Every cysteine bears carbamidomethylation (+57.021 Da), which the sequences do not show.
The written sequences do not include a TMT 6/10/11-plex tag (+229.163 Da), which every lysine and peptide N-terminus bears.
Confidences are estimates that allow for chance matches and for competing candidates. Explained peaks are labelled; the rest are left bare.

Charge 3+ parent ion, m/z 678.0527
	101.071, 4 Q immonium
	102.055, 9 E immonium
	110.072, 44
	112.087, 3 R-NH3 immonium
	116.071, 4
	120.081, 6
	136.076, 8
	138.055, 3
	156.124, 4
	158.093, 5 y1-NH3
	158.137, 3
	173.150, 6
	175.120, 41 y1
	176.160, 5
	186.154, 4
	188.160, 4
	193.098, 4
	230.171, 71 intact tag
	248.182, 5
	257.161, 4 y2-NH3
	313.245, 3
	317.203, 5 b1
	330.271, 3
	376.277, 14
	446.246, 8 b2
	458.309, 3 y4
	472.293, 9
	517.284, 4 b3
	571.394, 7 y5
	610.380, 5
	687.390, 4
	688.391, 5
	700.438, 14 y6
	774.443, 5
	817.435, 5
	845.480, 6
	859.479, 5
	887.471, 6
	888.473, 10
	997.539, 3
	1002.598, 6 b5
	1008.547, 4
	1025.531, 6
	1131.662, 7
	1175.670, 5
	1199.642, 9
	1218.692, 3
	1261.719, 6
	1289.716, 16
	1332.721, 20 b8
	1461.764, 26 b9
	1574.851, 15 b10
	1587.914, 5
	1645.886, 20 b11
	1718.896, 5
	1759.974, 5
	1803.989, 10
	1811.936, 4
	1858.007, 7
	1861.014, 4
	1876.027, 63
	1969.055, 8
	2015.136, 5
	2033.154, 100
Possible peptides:
- SEAQKQSDELALVR (high, 99%)
Modified residues: only the fixed ones; Chemical formula: C81[13C]8H152N22[15N]2O29; Explained intensity: 37%; Cleavages seen: 9 of 13; Species: Homo sapiens; Residues the ladder does not order: Q4-K5, Q6-D8, L12-V13

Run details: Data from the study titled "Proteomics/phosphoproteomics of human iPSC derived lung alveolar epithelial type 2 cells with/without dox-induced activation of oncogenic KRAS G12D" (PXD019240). Derived from Homo sapiens. Conditions of this sample: strain: iPSC line with NKX2-1 GFP and SFTPC tdTomato reporters; material: iPSC-derived alveolar epithelial type 2 cells; genotype: doxycycline-inducible KRAS G12D in AAVS1; extract: whole proteome; tmt mix: doxycycline vs vehicle. The enzyme used for digestion was trypsin. Instrument of acquisition: Q Exactive HF-X. Peaks come from MaxQuant's processed lists, in which most multiply charged fragments are given as 1+.